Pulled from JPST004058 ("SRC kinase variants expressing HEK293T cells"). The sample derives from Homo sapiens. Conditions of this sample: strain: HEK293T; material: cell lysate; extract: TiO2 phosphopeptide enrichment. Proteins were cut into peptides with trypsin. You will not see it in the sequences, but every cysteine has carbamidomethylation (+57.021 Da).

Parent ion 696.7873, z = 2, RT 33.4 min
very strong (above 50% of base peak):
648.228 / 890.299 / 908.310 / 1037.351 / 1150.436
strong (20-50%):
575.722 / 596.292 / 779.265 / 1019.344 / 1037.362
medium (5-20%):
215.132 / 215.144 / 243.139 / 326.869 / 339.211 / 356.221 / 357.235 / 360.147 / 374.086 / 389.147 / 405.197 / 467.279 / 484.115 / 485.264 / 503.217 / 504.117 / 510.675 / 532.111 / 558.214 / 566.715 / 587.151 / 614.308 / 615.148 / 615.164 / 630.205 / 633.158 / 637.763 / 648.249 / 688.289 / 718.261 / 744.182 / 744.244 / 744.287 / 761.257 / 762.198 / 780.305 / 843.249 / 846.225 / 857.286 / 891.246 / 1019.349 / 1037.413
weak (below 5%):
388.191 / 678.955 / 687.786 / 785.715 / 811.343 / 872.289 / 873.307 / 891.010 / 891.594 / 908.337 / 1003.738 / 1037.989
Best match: ELLEEMY[Phospho]EEK
Confidence: 99%
Other possibilities: none
Modified residues: phosphorylation on Y7
Formula: C57H90N11O25PS
Precursor mass error: +2.4 ppm
Protein match: Kinesin-like protein KIF20A (KIF20A, O95235)
Organism: Homo sapiens
Neutral mass: 1391.560 Da
Stretches of unproven order: E1-L2, E8-K10
Peak annotations:
| m/z | ion |
|---|---|
| 1150.436 | y8 |
| 908.310 | y6 |
| 648.228 | y4 |
| 890.299 | y6-H2O |
| 1037.351 | y7 |
| 779.265 | y5 |
| 575.722 | y8^2 |
| 596.292 | b5-H2O |
| 1019.344 | y7-H2O |
| 566.715 | y8-H2O^2 |
| 633.158 | int(EEMY[Phospho]) |
| 243.139 | b2 |
| 504.117 | int(EMY[Phospho]) |
| 761.257 | y5-H2O |
| 485.264 | b4 |
| 405.197 | y3 |
| 614.308 | b5 |
| 503.217 | int(LEEM) |
| 510.675 | y7-NH3^2 |
| 630.205 | y4-H2O |
| 688.289 | p-H2O^2 iso1 |
| 356.221 | b3 |
| 687.786 | p-H2O^2 |